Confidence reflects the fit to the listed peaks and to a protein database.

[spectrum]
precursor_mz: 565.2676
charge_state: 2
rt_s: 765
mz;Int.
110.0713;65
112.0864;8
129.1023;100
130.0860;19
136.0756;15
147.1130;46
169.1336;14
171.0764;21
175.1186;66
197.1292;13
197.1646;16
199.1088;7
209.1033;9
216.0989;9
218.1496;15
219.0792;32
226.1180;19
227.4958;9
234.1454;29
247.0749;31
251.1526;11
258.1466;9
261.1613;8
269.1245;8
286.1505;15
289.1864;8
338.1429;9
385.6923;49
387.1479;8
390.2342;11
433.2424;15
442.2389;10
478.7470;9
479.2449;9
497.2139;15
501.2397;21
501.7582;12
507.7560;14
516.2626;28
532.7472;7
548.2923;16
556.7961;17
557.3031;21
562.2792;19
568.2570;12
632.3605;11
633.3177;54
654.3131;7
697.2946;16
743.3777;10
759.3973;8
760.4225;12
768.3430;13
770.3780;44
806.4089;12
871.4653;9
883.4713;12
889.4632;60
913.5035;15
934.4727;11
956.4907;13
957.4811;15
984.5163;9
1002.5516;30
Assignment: DMLHAEAQSK
Confidence: very high
Mods: none; Chemical formula: C46H76N14O17S; Mass error: -2.4 ppm; Matched intensity: 47%; Bonds covered: 9 of 9; Neutral mass: 1128.521 Da; Residues the ladder does not order: none
Annotation:
- y_1, 147.1130
- y_2, 234.1454
- y_4, 433.2424
- y_5, 562.2792
- y_6, 633.3177
- y_7, 770.3780
- y_7^2+, 385.6923
- y_8, 883.4713
- y_8^2+, 442.2389
- y_9^2+, 507.7560
- b_2, 247.0749
- b_4, 497.2139
- b_5, 568.2570
- b_6, 697.2946
- b_7, 768.3430
- y_1-H2O, 129.1023
- y_1-NH3, 130.0860
- a_2, 219.0792
- H immonium, 110.0713

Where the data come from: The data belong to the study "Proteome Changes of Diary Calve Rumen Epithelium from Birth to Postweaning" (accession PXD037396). Taxonomy: Bos taurus. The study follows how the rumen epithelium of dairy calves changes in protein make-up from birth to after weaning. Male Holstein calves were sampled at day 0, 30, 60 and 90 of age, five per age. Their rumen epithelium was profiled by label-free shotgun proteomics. Sample conditions: strain: Holstein; material: rumen epithelium. The digestion used trypsin. The measurements used Q Exactive HF as the mass spectrometer and HCD for fragmentation.